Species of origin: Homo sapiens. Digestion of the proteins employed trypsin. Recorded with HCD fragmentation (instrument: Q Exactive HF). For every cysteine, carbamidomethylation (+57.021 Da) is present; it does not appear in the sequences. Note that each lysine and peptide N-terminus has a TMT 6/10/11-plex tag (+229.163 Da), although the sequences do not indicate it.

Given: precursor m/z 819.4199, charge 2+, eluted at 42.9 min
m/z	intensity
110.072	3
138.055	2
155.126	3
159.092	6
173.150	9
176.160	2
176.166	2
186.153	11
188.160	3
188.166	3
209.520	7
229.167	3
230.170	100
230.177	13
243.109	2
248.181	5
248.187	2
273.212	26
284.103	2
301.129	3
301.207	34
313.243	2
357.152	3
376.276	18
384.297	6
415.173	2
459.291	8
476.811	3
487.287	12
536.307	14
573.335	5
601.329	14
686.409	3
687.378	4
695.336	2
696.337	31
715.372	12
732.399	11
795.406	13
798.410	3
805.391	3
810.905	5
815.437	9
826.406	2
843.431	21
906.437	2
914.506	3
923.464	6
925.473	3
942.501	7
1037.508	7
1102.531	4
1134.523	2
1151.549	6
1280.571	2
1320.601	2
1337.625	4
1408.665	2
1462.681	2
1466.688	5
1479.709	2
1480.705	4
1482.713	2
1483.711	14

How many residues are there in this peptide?
Its length is 9 residues.

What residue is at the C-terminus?
Lysine (K)

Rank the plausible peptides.
  AWNNQVCCK (99%)

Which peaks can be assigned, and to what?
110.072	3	?
138.055	2	?
155.126	3	?
159.092	6	immonium W
173.150	9	?
176.160	2	?
176.166	2	?
186.153	11	?
188.160	3	?
188.166	3	?
209.520	7	?
229.167	3	?
230.170	100	cleaved tag
230.177	13	?
243.109	2	internal-NQ
248.181	5	?
248.187	2	?
273.212	26	a_1
284.103	2	?
301.129	3	internal-WN
301.207	34	b_1
313.243	2	?
357.152	3	internal-NNQ
376.276	18	y_1
384.297	6	?
415.173	2	internal-WNN
459.291	8	a_2
476.811	3	?
487.287	12	b_2
536.307	14	y_2
573.335	5	a_3
601.329	14	b_3
686.409	3	?
687.378	4	a_4
695.336	2	?
696.337	31	y_3
715.372	12	b_4
732.399	11	?
795.406	13	y_4
798.410	3	?
805.391	3	?
810.905	5	precursor-NH3 2+
815.437	9	a_5
826.406	2	b_5-NH3
843.431	21	b_5
906.437	2	y_5-NH3
914.506	3	a_6
923.464	6	y_5
925.473	3	b_6-NH3
942.501	7	b_6
1037.508	7	y_6
1102.531	4	b_7
1134.523	2	y_7-NH3
1151.549	6	y_7
1280.571	2	?
1320.601	2	y_8-NH3
1337.625	4	y_8
1408.665	2	?
1462.681	2	?
1466.688	5	?
1479.709	2	?
1480.705	4	?
1482.713	2	?
1483.711	14	?

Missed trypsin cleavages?
None.

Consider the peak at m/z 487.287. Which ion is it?
Ion: b_2. m/z: 487.287. Corresponds to the first 2 residues (AW), charge 1+.

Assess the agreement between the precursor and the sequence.
Theoretical m/z = 819.4183, thus error = +2.0 ppm.

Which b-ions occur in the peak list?
b1, b2, b3, b4, b5, b6 and b7.